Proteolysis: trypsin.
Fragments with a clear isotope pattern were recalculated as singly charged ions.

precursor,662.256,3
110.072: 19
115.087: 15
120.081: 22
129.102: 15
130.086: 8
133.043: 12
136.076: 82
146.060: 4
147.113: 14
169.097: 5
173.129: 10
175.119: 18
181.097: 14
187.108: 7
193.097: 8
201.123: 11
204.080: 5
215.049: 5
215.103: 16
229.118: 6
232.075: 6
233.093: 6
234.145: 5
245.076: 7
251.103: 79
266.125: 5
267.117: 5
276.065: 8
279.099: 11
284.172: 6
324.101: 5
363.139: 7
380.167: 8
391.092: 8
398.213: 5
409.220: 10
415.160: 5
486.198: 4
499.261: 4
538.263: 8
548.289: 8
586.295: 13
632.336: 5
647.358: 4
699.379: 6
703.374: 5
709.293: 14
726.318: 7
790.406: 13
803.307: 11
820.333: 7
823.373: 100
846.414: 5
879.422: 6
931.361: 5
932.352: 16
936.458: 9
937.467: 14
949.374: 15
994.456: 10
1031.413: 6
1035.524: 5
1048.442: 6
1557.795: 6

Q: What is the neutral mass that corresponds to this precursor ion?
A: (m/z − 1.00728) × 3 = 1983.746 Da.

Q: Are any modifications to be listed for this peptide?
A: Yes, list carbamidomethylation on C4, carbamidomethylation on C7 and oxidation on M9.

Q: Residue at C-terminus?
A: Lysine, i.e. K.

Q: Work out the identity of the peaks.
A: y1 at 147.113; y2 at 284.172; y3 at 398.213; y4 at 499.261; y5 at 586.295; y6 at 699.379; y7 at 846.414; b2 at 279.099; y1-H2O at 129.102; y1-NH3 at 130.086; a2 at 251.103; internal C[Carbamidomethyl]DD at 391.092; imm. H at 110.072; imm. F at 120.081; imm. C(cam) at 133.043; imm. Y at 136.076

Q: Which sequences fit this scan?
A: DYYC[Carbamidomethyl]DDC[Carbamidomethyl]FM[Oxidation]LSTNHK
Conf.: 99%
Other possibilities: n/a

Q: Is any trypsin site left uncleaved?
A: Missed sites: 0.

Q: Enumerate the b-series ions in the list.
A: b2.

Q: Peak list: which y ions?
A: y1, y2, y3, y4, y5, y6 and y7.